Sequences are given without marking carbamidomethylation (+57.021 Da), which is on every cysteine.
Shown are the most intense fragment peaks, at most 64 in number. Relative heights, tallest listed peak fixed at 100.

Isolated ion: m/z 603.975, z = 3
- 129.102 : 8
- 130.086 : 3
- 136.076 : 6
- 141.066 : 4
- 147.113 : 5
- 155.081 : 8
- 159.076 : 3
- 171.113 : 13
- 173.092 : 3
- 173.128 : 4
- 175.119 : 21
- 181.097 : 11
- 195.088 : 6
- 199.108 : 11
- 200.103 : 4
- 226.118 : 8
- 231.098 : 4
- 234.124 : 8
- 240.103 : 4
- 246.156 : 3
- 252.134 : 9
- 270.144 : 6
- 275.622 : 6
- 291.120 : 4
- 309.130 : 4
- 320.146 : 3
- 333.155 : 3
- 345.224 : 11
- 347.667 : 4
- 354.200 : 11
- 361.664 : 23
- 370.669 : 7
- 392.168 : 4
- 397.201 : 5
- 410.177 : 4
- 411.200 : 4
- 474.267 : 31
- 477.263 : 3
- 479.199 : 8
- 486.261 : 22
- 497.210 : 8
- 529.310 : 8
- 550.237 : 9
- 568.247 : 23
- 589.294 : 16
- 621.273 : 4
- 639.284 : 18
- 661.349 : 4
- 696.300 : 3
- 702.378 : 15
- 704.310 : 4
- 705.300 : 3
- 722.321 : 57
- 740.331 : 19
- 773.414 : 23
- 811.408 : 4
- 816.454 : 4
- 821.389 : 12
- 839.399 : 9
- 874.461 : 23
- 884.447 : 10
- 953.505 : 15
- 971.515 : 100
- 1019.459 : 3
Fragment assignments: 175.119 (y1) | 345.224 (y3) | 474.267 (y4) | 589.294 (y5) | 702.378 (y6) | 773.414 (y7) | 874.461 (y8) | 971.515 (y9) | 486.261 (y9^2) | 195.088 (b2) | 309.130 (b3) | 410.177 (b4) | 497.210 (b5) | 568.247 (b6) | 639.284 (b7) | 320.146 (b7^2) | 740.331 (b8) | 370.669 (b8^2) | 839.399 (b9) | 953.505 (y9-H2O) | 291.120 (b3-H2O) | 392.168 (b4-H2O) | 479.199 (b5-H2O) | 240.103 (b5-H2O^2) | 550.237 (b6-H2O) | 275.622 (b6-H2O^2) | 621.273 (b7-H2O) | 722.321 (b8-H2O) | 361.664 (b8-H2O^2) | 821.389 (b9-H2O) | 411.200 (b9-H2O^2) | 811.408 (a9) | 141.066 (internal SA-H2O) | 155.081 (internal AT-H2O) | 159.076 (internal SA) | 171.113 (internal AV) | 173.092 (internal AT) | 181.097 (internal PT-H2O) | 199.108 (internal PT) | 252.134 (internal PTA-H2O) | 270.144 (internal PTA)
Call: HGNTSAATVPTALDEAVR [confident]
Modifications: none
Elemental formula: C75H124N24O28
Cleavages seen: 15 of 17
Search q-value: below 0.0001
From protein: Beta-ketoacyl-[acyl-carrier-protein] synthase III (fabH, B6EIZ8)
Position in protein: 272-289
Order taken from the database: H1-G2, A16-V17

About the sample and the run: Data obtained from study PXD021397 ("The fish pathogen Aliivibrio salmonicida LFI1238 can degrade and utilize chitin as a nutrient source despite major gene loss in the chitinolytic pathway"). Sample organism: Aliivibrio salmonicida LFI1238. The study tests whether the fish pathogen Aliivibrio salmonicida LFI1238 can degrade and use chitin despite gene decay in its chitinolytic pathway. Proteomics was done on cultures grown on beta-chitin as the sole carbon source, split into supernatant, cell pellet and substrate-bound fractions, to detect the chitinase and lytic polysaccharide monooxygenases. Sample details: strain: LFI1238; medium: minimal medium with 1% beta-chitin as sole carbon source; time: mid-exponential phase. The peptides result from digestion with trypsin. For these measurements the instrument was Q Exactive and fragmentation was done by HCD.